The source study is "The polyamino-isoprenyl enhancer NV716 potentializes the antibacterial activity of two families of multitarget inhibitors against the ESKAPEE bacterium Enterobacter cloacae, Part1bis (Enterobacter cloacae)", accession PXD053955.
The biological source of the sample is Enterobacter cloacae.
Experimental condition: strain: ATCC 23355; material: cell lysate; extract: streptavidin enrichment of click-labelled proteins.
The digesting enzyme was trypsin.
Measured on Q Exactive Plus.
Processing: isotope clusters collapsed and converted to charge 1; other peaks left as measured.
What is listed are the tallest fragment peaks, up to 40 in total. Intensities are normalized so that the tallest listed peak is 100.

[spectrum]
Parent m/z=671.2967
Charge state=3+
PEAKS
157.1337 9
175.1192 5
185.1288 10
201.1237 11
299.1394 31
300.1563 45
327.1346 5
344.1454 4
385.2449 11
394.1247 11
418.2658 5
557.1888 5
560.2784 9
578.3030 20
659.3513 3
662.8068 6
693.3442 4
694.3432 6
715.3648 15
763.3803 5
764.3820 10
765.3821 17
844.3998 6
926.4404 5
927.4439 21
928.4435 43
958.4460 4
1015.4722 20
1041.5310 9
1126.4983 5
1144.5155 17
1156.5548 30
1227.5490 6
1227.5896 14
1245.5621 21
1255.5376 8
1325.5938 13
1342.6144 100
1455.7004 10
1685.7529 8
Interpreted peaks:
y1 +R 175.1192
y5 578.3030
y6 +H 715.3648
y7 +E 844.3998
y8 +N 958.4460
y9 +G 1015.4722
y10 +E 1144.5155
y11 +T 1245.5621
y12 +P 1342.6144
y13 +L 1455.7004
y15 +DD 1685.7529
b2 +YY 327.1346
b4 +DD 557.1888
y10-18 1126.4983
y11-18 1227.5490
y12-17 1325.5938
y12-18^2 662.8068
a2 299.1394
int. DDL 344.1454
int. YDD 394.1247
Possible sequences:
- YYDDLPTEGNEHGQAFR: 99%
Elemental formula: C88H122N24O31
Theoretical neutral mass: 2010.8708 Da
Share of listed intensity explained: 53%
Backbone bonds with an ion: 11 of 16
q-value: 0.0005
Taxon: Enterobacter cloacae
Residues whose order the peaks leave open: G13-F16